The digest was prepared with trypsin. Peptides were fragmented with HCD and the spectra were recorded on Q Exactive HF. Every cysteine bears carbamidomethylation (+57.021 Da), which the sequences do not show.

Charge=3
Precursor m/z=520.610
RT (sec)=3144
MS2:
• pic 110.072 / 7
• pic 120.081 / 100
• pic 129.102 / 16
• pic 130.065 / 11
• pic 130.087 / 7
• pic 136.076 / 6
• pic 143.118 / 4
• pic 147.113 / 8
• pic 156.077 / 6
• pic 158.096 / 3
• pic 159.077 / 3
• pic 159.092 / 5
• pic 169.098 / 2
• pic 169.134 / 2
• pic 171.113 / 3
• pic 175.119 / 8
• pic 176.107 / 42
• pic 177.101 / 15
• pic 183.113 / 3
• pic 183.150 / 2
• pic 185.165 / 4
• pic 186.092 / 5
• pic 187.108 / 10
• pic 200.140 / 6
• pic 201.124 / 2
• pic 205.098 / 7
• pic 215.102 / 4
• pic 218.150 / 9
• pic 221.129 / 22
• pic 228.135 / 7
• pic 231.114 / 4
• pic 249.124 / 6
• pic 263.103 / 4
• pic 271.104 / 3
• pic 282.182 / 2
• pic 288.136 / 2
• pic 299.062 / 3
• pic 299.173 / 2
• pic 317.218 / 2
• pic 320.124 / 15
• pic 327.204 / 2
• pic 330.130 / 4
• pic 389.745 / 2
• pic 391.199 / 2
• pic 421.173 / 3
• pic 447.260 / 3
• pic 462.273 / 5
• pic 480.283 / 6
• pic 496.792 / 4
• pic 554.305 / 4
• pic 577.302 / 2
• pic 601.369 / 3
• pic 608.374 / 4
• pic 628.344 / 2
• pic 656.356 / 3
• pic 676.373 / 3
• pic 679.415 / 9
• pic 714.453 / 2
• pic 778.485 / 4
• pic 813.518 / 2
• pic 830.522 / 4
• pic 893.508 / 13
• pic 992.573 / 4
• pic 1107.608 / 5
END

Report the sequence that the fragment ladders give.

Precursor m/z 520.610, charge 3+, neutral mass 1558.808 Da.

In the y series, reading runs from the C-terminus and begins at water plus a proton (19.018):
y1 147.113: +128.095 = K
y2 218.150: +71.037 = A
y3 317.218: +99.068 = V
y4 480.283: +163.065 = Y
y5 608.374: +128.091 = K
y6 679.415: +71.041 = A
y7 778.485: +99.070 = V
y8 893.508: +115.023 = D
y9 992.573: +99.065 = V
y10 1107.608: +115.035 = D
From: last y ion; to: whole peptide (MH+); difference: 452.21 = residues not identified by this step

Sequence with mass gaps: (452.21 Da)DVDVAKYVAK.

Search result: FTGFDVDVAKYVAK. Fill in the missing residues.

The gap of 452.21 is FTGF, calculated 452.206.
Its calculated mass is 1558.803 Da, and the precursor gives 1558.808.

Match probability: 0.99
Annotation: 120.081 = F immonium, 221.129 = a2, 129.102 = y1-H2O, 320.124 = internal GFD, 177.101 = internal GF-CO, 893.508 = y8, 187.108 = internal DV-CO, 679.415 = y6, 218.150 = y2, 147.113 = y1, 205.098 = internal GF, 130.087 = y1-NH3, 136.076 = Y immonium, 249.124 = b2, 480.283 = y4, 200.140 = y2-H2O, 462.273 = y4-H2O, 1107.608 = y10, 778.485 = y7, 554.305 = y10^2+, 215.102 = internal DV, 263.103 = internal FD, 330.130 = internal DVD, 231.114 = b2-H2O, 143.118 = internal VA-CO, 608.374 = y5, 496.792 = y9^2+, 992.573 = y9, 421.173 = internal TGFD, 159.077 = internal TG, 656.356 = y12^2+, 171.113 = internal VA, 447.260 = y8^2+, 201.124 = y2-NH3, 317.218 = y3, 288.136 = b3-H2O, 389.745 = y7^2+
Probable second peptide in the scan: LNVLANIVGK, charge 2, m/z 520.83; its peaks: 228.135 = b2, 327.204 = b3, 601.369 = y6, 714.453 = y7, 813.518 = y8